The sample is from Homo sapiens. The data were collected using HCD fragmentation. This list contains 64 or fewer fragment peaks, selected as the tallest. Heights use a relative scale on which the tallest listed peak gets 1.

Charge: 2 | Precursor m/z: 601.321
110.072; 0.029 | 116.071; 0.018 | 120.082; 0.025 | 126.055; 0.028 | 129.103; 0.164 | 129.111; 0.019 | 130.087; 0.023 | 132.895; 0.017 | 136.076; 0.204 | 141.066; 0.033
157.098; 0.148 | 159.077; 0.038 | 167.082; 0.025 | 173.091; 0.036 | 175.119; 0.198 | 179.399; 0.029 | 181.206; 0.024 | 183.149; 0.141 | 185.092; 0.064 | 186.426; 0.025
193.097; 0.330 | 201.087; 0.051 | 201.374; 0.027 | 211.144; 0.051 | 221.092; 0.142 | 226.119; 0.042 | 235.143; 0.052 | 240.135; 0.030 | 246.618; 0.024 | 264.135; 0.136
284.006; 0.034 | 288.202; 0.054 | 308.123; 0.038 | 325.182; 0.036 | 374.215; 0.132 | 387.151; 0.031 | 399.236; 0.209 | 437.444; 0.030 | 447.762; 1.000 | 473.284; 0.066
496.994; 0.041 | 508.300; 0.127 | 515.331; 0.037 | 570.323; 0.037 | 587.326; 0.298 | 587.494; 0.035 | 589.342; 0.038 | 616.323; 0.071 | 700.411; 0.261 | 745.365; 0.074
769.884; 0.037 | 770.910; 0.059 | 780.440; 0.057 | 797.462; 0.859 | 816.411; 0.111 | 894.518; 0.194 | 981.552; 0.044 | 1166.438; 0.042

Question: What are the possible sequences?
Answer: GYSPPLNVAQR [near certain, 99%]

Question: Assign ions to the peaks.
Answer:
immonium Y 136.076
int. SP-CO 157.098
int. SP-H2O 167.082
y1 175.119
int. PL-CO 183.149
int. SP 185.092
a2 193.097
int. PL 211.144
b2 221.092
b3 308.123
y3 374.215
y7(2+) 399.236
y8(2+) 447.762
y4 473.284
y5 587.326
y6 700.411
y7-NH3 780.440
y7 797.462
y8 894.518
y9 981.552